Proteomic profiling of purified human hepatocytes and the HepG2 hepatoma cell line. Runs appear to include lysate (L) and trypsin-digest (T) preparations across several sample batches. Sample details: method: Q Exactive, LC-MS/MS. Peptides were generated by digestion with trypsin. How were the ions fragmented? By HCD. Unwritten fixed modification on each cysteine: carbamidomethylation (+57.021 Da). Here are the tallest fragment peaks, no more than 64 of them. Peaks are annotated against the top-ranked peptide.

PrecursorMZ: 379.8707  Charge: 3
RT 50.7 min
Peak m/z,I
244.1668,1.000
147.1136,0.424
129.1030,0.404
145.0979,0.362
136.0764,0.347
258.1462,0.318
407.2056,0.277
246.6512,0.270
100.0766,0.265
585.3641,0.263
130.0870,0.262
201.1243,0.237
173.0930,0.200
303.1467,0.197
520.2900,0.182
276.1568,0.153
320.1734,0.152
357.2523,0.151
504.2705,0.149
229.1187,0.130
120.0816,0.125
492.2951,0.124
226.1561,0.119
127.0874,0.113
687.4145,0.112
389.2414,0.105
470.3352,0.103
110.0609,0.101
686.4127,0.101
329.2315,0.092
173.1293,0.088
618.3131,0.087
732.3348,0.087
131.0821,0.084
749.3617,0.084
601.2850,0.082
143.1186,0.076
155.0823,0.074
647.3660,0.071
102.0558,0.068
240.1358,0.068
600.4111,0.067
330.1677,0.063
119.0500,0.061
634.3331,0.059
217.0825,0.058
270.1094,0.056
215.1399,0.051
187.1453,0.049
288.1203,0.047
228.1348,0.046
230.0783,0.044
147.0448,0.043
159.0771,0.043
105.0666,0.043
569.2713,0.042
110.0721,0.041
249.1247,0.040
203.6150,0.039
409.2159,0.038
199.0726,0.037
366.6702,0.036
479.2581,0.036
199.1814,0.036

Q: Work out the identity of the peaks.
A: 147.1136 (y1 +K) | 276.1568 (y2 +E) | 389.2414 (y3 +L) | 504.2705 (y4 +D) | 618.3131 (y5 +N) | 320.1734 (b2 +YR) | 407.2056 (b3 +S) | 520.2900 (b4 +L) | 634.3331 (b5 +N) | 749.3617 (b6 +D) | 129.1030 (y1-H2O) | 130.0870 (y1-NH3) | 258.1462 (y2-H2O) | 601.2850 (y5-NH3) | 479.2581 (y8-NH3(2+)) | 303.1467 (b2-NH3) | 732.3348 (b6-NH3) | 366.6702 (b6-NH3(2+)) | 492.2951 (a4) | 102.0558 (immonium E) | 136.0764 (immonium Y)

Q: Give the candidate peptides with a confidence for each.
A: YRSLNDLEK
Confidence in the match: 99%
Lower-ranked matches: none in contention

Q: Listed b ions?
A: b2, b3, b4, b5 and b6.

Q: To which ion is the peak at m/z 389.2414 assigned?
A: The peak at m/z 389.2414 belongs to y3, i.e. the last 3 residues (LEK), charge 1+.

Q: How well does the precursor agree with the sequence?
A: m/z calculated: 379.8681. Resulting error: +6.7 ppm.